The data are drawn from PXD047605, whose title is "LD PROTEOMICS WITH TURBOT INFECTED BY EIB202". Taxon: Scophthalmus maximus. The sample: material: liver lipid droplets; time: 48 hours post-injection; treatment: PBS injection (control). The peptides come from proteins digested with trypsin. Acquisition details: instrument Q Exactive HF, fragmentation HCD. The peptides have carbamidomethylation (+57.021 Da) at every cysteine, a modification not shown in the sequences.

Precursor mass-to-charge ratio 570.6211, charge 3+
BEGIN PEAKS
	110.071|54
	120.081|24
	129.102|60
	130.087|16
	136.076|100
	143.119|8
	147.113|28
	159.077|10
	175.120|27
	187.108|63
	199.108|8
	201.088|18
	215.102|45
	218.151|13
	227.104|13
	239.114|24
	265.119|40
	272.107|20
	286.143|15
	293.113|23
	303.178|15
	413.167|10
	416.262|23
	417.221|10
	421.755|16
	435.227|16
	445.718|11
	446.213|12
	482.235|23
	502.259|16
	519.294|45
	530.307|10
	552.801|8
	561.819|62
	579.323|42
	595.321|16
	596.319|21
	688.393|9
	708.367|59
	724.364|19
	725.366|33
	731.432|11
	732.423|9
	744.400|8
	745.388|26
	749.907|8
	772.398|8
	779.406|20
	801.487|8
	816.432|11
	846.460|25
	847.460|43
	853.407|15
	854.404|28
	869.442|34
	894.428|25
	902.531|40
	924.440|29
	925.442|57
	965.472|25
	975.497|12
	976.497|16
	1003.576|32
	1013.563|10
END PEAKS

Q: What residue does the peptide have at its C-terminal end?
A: Arginine, i.e. R.

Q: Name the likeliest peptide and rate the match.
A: KNLYPEAN[Deamidated]AEYLQR
Match confidence: 99%
Other contenders: none in contention

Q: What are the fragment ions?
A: 136.076 [imm(Y)], 175.120 [y1], 303.178 [y2], 413.167 [int PEAN[Deamidated]], 416.262 [y3], 519.294 [b4], 579.323 [y4], 708.367 [y5], 745.388 [b6], 779.406 [y6], 816.432 [b7], 894.428 [y7], 965.472 [y8]

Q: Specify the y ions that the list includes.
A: y1, y2, y3, y4, y5, y6, y7 and y8.

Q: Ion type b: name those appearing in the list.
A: b4, b6 and b7.

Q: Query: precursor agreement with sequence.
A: Calc. m/z 570.6213, error -0.3 ppm.

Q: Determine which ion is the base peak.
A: m/z 136.076 is assigned as imm(Y), that is, the immonium ion of tyrosine.